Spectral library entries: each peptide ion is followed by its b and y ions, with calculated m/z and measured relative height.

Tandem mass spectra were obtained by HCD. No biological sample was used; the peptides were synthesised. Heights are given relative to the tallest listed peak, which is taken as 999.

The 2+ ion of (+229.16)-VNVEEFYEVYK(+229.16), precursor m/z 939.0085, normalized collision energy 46
- 329.239=679 (b1)
- 376.276=350 (y1)
- 443.282=999 (b2)
- 539.339=280 (y2)
- 542.350=310 (b3)
- 638.407=100 (y3)
- 671.393=490 (b4)
- 767.450=50 (y4)
- 800.435=500 (b5)
- 947.504=190 (b6)
- 1110.567=60 (b7)
- 1239.609=30 (b8)

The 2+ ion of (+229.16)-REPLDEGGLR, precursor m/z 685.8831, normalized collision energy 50
- 175.119=999 (y1)
- 288.203=50 (y2)
- 345.224=30 (y3)
- 386.271=330 (b1)
- 402.246=430 (y4)
- 420.742=310 (b5 2+)
- 485.264=40 (b6 2+)
- 513.775=50 (b7 2+)
- 515.314=80 (b2)
- 531.289=589 (y5)
- 542.285=10 (b8 2+)
- 612.367=30 (b3)
- 646.315=70 (y6)
- 725.451=60 (b4)
- 759.400=30 (y7)
- 840.478=200 (b5)
- 856.452=190 (y8)
- 969.520=20 (b6)
- 985.495=30 (y9)
- 1026.542=20 (b7)
- 1083.563=20 (b8)

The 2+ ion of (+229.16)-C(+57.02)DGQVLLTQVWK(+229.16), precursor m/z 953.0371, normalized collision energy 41
- 376.276=490 (y1)
- 390.201=210 (b1)
- 505.228=579 (b2)
- 562.249=190 (b3)
- 562.355=529 (y2)
- 661.423=180 (y3)
- 690.308=999 (b4)
- 789.376=749 (b5)
- 890.530=140 (y5)
- 902.460=569 (b6)
- 1003.614=90 (y6)
- 1015.544=230 (b7)
- 1116.592=100 (b8)
- 1215.766=20 (y8)
- 1244.651=80 (b9)
- 1343.719=30 (b10)
- 1400.846=20 (y10)

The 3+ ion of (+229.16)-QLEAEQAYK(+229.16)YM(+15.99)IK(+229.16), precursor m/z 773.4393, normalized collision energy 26
- 358.229=500 (b1)
- 376.276=519 (y1)
- 471.313=260 (b2)
- 489.360=230 (y2)
- 578.862=170 (y5 2+)
- 600.355=420 (b3)
- 636.395=140 (y3)
- 660.393=210 (y6 2+)
- 671.393=120 (b4)
- 695.912=160 (y7 2+)
- 759.941=290 (y8 2+)
- 760.430=999 (b9 2+)
- 799.459=280 (y4)
- 800.435=350 (b5)
- 824.463=60 (y9 2+)
- 841.961=390 (b10 2+)
- 859.981=290 (y10 2+)
- 915.479=230 (b11 2+)
- 924.503=220 (y11 2+)
- 928.494=140 (b6)
- 972.021=300 (b12 2+)
- 981.045=450 (y12 2+)
- 999.531=170 (b7)
- 1162.594=60 (b8)